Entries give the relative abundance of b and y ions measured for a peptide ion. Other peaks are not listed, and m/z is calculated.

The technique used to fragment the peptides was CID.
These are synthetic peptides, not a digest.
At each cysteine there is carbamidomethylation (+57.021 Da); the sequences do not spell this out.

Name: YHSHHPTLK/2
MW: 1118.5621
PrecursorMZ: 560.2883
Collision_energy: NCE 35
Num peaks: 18
260.20 5 y2
301.13 93 b2
361.24 5 y3
366.71 2 y6++
388.16 11 b3
410.23 4 y7++
430.69 4 b7++
458.30 65 y4
478.76 44 y8++
487.24 22 b8++
525.22 20 b4
595.36 20 y5
662.28 47 b5
732.42 44 y6
819.45 100 y7
860.38 4 b7
956.51 4 y8
973.46 13 b8

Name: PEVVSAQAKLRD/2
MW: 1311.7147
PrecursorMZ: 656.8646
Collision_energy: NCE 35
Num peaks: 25
227.10 30 b2
290.15 9 y2
326.17 40 b3
403.23 18 y3
425.24 17 b4
444.75 5 y8++
455.75 2 b9++
494.28 9 y9++
512.27 6 b5
531.32 14 y4
543.82 70 y10++
583.31 6 b6
590.35 80 b11++
602.36 23 y5
608.34 21 y11++
711.37 7 b7
730.42 26 y6
782.40 9 b8
801.46 34 y7
888.49 100 y8
910.50 8 b9
987.56 50 y9
1023.58 10 b10
1086.63 26 y10
1215.67 2 y11

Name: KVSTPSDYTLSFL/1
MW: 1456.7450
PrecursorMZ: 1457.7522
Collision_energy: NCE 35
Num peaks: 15
580.33 3 y5
600.34 2 b6
715.36 53 b7
743.40 2 y6
858.42 1 y7
878.43 18 b8
945.46 2 y8
979.47 16 b9
1042.51 38 y9
1092.56 64 b10
1143.56 18 y10
1179.59 46 b11
1230.59 4 y11
1326.66 100 b12
1329.66 3 y12

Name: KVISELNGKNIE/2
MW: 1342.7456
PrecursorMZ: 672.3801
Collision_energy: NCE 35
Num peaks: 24
228.17 7 b2
261.14 5 y2
341.25 15 b3
375.19 4 y3
428.29 4 b4
485.29 4 b9++
502.26 2 y9++
503.28 5 y4
542.31 28 b10++
557.33 21 b5
558.80 3 y10++
560.30 14 y5
598.85 100 b11++
608.33 6 y11++
784.46 18 b7
787.43 18 y7
841.48 8 b8
916.47 6 y8
969.57 47 b9
1003.51 31 y9
1083.62 7 b10
1116.59 30 y10
1196.70 3 b11
1215.66 11 y11

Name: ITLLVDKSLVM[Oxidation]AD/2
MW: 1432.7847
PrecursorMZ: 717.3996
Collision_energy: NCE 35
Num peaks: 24
205.08 1 y2
215.14 2 b2
328.22 9 b3
352.12 43 y3
441.31 15 b4
451.19 29 y4
540.38 25 b5
541.84 9 b10++
564.27 10 y5
610.33 13 y11++
615.36 73 b11++
651.30 83 y6
655.40 12 b6
660.86 5 y12++
779.40 12 y7
783.50 11 b7
870.53 16 b8
894.42 59 y8
983.61 53 b9
993.49 51 y9
1082.68 100 b10
1106.58 14 y10
1219.66 8 y11
1229.72 14 b11